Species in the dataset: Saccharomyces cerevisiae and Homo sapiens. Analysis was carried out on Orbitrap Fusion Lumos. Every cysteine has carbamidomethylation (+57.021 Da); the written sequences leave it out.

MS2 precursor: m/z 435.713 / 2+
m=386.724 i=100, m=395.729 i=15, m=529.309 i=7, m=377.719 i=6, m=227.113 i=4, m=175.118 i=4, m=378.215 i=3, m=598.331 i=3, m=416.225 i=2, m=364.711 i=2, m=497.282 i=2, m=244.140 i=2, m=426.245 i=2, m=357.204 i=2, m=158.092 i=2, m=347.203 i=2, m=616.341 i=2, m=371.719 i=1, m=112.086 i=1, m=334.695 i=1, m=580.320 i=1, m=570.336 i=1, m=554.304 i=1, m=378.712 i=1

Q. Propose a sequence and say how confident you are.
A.
  SRIS[+79.9663]ATR [secure, 98%]

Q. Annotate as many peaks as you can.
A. prec-H3PO4(2+) at 386.724, y5-H3PO4 at 529.309, b2-NH3 at 227.113, y1 at 175.118, b6-H3PO4 at 598.331, y4-H3PO4 at 416.225, b5-H3PO4 at 497.282, b2 at 244.140, b4-H3PO4 at 426.245, y1-NH3 at 158.092, y3 at 347.203, immonium R-NH3 at 112.086